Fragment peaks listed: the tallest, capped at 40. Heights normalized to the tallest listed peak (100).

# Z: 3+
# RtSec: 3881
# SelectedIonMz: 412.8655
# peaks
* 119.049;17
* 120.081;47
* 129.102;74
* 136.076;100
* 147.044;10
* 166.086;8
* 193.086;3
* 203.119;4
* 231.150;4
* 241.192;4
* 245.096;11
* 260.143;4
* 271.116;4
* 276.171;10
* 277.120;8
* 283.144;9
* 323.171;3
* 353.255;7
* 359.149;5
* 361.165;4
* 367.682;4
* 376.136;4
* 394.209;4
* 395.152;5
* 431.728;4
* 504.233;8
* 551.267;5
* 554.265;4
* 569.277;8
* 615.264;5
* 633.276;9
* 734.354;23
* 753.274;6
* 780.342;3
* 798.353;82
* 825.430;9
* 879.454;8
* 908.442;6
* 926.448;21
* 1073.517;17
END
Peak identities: {"166.086": "y1", "554.265": "y4", "798.353": "y6", "926.448": "y7", "1073.517": "y8", "277.120": "y2-H2O", "734.354": "y6-CH4SO", "780.342": "y6-H2O", "908.442": "y7-H2O", "283.144": "a2", "245.096": "internal-PM[Oxidation]", "260.143": "internal-MK", "276.171": "internal-FK", "376.136": "internal-PM[Oxidation]M", "504.233": "internal-KPM[Oxidation]M", "633.276": "internal-PM[Oxidation]MKE", "120.081": "imm(F)", "136.076": "imm(Y)"}
Candidates:
  YFKPM[Oxidation]MKEF: 90%
  YFKPMM[Oxidation]KEF: 5%
The peaks do not settle the modification site.
Elemental formula: C59H85N11O14S2
Calculated monoisotopic mass: 1235.5719 Da
Precursor mass error: +2.2 ppm
Backbone bonds with an ion: 5 of 8
Neutral mass: 1235.575 Da
Order not shown by the fragments: P4-M5, M6-E8

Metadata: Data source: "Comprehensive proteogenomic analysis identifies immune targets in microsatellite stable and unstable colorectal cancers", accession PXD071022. The sample originates from Homo sapiens. No digest: the peptides were measured without adding a protease. MS used: Orbitrap Ascend.